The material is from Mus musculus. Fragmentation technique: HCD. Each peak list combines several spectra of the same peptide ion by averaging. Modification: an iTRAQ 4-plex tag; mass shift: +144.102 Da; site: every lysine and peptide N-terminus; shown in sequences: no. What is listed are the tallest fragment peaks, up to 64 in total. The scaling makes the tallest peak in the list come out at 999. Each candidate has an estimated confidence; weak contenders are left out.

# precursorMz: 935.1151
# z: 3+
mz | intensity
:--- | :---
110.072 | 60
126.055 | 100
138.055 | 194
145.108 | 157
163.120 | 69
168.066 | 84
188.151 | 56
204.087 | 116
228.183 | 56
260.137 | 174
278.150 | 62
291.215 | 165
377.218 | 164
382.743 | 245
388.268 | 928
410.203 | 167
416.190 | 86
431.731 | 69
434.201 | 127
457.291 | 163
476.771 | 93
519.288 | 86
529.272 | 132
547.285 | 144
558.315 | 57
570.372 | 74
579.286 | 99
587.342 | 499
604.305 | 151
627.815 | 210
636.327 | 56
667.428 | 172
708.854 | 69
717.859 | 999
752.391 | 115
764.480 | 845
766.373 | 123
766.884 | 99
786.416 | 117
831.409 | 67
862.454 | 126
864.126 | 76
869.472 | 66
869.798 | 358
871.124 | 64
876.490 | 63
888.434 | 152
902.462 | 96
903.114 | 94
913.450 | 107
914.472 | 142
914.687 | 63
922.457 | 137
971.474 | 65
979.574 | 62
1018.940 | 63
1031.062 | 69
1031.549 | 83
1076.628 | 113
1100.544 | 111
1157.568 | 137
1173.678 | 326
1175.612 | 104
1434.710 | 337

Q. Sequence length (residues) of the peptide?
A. 24 amino acid residues.

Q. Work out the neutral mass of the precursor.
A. Multiplying (m/z − 1.00728) by 3 gives a neutral mass of 2802.323 Da.

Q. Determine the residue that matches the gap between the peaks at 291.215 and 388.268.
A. The peaks are 97.053 apart, matching proline (P) with residue mass 97.053.

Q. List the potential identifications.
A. DSSLGPGRGEGPPT[Phospho]PPSQPPLS[Phospho]PK
Posterior probability: 99%

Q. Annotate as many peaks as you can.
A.
291.215	y1
388.268	y2
862.454	y6
431.731	y6 2+
636.327	y10 2+
260.137	b1
434.201	b3
547.285	b4
604.305	b5
914.472	b8
1100.544	b10
1157.568	b11
579.286	b11 2+
627.815	b12 2+
457.291	y3-H3PO4
570.372	y4-H3PO4
667.428	y5-H3PO4
764.480	y6-H3PO4
382.743	y6-H3PO4 2+
979.574	y8-H3PO4
1076.628	y9-H3PO4
1173.678	y10-H3PO4
587.342	y10-H3PO4 2+
416.190	b3-H2O
529.272	b4-H2O
1434.710	b14-H3PO4
717.859	b14-H3PO4 2+
922.457	b18-H3PO4 2+
519.288	a4
902.462	prec-H3PO4 3+
410.203	int. PPSQ
145.108	tag ion

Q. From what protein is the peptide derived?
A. Phosphatidylinositol 3,4,5-trisphosphate 5-phosphatase 1 (Inpp5d, Q9ES52), residues 951 to 974.

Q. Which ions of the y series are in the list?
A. y1, y2, y6 and y10.

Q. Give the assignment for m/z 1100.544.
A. It is b10 at m/z 1100.544: the first 10 residues (DSSLGPGRGE), charge 1+.

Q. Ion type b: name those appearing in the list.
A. b1, b3, b4, b5, b8, b10, b11 and b12.